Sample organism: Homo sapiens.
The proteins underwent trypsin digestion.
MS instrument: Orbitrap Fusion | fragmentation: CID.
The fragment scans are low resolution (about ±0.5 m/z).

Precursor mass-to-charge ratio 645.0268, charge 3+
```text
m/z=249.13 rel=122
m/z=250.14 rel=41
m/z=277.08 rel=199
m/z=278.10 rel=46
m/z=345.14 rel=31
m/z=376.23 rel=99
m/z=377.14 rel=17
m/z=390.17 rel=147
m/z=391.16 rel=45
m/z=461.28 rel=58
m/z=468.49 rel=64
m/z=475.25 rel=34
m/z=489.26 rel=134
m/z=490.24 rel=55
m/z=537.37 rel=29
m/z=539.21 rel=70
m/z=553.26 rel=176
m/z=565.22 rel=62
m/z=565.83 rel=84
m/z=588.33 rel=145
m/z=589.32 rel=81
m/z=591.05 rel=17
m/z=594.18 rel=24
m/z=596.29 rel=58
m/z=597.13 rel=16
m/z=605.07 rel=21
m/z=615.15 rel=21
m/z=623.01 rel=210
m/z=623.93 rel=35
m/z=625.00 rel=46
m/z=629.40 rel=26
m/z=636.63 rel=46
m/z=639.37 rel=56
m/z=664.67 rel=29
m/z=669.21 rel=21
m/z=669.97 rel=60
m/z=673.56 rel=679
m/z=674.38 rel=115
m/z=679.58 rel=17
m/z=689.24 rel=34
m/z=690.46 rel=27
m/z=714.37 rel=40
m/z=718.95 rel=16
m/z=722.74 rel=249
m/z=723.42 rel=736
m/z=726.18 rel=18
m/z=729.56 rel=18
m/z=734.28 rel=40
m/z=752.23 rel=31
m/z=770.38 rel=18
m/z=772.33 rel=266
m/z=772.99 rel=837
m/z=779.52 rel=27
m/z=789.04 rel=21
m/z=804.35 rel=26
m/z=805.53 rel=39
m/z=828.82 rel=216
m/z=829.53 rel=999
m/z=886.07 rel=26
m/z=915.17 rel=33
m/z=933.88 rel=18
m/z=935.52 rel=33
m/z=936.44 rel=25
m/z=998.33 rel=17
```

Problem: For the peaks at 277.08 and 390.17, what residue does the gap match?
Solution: The gap comes to 113.09. The residue that fits is leucine or isoleucine (L/I), residue mass 113.08.

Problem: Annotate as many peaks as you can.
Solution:
376.23: y1 +K[+229.1629]
596.29: y3 +GY
935.52: y6 +PLE
565.22: y8++ +GH
623.01: y9++ +D
673.56: y10++ +T
722.74: y11++ +V
772.33: y12++ +V
828.82: y13++ +I
553.26: y13+++
277.08: b2 +YL
390.17: b3 +I
489.26: b4 +V
588.33: b5 +V
804.35: b7 +TD
779.52: b14++
249.13: a2
461.28: a4
377.14: y1 13C
391.16: b3 13C
490.24: b4 13C
597.13: y3 13C

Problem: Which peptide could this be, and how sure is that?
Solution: YLIVVTDGHPLEGYK[+229.1629] (very strong, 99%)

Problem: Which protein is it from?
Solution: Collagen alpha-1(VI) chain (COL6A1, P12109), residues 152 to 166.

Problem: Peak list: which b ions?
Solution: b2, b3, b4, b5, b7 and b14.

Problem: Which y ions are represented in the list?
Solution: y1, y3, y6, y8, y9, y10, y11, y12 and y13.